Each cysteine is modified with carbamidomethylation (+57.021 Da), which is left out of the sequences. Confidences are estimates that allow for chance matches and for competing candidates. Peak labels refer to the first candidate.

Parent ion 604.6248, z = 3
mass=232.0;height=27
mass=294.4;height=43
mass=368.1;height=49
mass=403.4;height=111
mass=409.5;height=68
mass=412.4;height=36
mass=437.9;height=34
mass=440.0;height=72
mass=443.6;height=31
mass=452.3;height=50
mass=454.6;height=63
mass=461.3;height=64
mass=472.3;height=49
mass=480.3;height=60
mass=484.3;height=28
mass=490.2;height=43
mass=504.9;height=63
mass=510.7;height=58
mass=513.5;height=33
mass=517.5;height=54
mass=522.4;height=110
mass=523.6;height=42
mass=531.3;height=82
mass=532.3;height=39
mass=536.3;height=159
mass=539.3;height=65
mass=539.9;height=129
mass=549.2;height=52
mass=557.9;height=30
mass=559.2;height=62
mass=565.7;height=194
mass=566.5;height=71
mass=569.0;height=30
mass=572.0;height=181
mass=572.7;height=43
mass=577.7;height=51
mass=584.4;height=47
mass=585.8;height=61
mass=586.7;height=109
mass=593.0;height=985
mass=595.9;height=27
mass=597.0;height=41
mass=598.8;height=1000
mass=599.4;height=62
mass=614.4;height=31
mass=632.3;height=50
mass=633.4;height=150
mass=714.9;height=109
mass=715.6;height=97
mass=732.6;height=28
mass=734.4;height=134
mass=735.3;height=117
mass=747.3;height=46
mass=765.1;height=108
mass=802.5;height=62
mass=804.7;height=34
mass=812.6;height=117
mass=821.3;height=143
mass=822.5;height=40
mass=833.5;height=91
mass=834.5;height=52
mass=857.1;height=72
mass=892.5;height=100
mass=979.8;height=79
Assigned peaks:
m/z 633.4: y5
m/z 734.4: y6
m/z 892.5: y8
m/z 765.1: y14 2+
m/z 821.3: y15 2+
m/z 857.1: y16 2+
m/z 572.0: y16 3+
m/z 522.4: b5
m/z 833.5: b8
m/z 539.9: b11 2+
m/z 812.6: y15-H2O 2+
m/z 598.8: precursor-H2O 3+
m/z 834.5: b8 13C
Best match: VALTHSSHSGTTTNNER (confidence 99%)
Elemental formula: C72H118N26O29
Mass error: -1.8 ppm
Bond coverage: 8 of 16
Protein: Ribonuclease 3 (rnc, A0AAC9QVT4)
Location: 20-36

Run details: The sample was sourced from Eubacterium limosum. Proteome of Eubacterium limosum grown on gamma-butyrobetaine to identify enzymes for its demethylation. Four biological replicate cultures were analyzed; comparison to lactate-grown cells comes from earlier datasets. Recorded for this sample: strain: ATCC 8486; genome: CP019962.1; material: cells; treatment: gamma-butyrobetaine as growth substrate; dose: 50 mM; medium: defined anaerobic low salt medium. enzyme=trypsin. Measurements were performed with Orbitrap Fusion as the instrument. Fragment tolerance: 0.5 m/z.